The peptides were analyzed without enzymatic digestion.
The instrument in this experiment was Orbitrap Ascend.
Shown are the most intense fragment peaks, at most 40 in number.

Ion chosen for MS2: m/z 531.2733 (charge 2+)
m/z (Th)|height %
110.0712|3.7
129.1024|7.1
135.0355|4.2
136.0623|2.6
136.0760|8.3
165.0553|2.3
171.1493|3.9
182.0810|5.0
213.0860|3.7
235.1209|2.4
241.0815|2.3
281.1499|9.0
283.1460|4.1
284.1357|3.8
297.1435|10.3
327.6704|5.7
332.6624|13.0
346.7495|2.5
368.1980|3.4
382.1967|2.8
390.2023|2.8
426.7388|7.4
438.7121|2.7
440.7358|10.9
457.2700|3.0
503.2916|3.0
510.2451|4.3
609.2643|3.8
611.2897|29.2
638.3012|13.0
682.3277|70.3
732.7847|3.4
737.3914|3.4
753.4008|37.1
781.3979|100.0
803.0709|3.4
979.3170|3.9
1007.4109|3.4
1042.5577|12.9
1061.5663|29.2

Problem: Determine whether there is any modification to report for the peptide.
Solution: The answer is no.

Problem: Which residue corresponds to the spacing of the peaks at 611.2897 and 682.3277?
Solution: The separation is 71.0380, consistent with alanine (A) at residue mass 71.0371.

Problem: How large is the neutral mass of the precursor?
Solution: By the relation M = (m/z − 1.00728) × 2, M is 1060.532 Da.

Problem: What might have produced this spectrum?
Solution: RESHTAVVY - 99%

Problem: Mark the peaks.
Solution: 110.07 is imm. H, 136.08 is imm. Y, 182.08 is y1, 281.15 is y2, 297.14 is b5-H2O(2+), 332.66 is b6-H2O(2+), 382.20 is b7-H2O(2+), 440.74 is b8(2+), 510.25 is b4, 611.29 is b5, 682.33 is b6, 753.40 is a7, 781.40 is b7

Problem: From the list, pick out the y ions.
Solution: y1 and y2.

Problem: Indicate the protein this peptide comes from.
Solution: Host cell factor 1 (HCFC1, P51610), residues 200 to 208.